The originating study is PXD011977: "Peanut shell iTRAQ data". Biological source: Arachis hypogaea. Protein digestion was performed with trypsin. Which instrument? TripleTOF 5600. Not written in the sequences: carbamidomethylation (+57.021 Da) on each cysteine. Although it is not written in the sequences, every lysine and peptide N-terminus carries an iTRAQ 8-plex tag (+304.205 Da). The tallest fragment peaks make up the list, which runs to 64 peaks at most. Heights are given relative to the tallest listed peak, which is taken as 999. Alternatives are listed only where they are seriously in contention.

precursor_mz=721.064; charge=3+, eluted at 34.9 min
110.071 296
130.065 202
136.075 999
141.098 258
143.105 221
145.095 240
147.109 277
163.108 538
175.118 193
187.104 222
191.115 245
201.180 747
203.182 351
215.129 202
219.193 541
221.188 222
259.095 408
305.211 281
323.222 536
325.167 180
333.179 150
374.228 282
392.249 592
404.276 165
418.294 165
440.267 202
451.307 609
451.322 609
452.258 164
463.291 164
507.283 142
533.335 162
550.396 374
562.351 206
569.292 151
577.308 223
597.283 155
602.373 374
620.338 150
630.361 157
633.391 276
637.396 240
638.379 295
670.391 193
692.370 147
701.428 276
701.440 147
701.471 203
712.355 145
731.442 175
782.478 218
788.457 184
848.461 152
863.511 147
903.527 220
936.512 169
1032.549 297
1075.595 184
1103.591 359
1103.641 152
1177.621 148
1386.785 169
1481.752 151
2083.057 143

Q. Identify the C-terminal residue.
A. K (lysine).

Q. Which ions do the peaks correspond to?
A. b1 (392.249) | y1 (451.322) | y2 (550.396) | b3 (602.373) | b4 (701.440) | y4 (782.478) | b6 (903.527) | b7 (1032.549) | a8 (1075.595) | b8 (1103.591)

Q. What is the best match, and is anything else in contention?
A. SPIVSDEAFETMVK
Certainty: very high, 99%

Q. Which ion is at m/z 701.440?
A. The peak at m/z 701.440 comes from b4, that is, the first 4 residues (SPIV), charge 1+.

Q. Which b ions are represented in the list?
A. b1, b3, b4, b6, b7 and b8.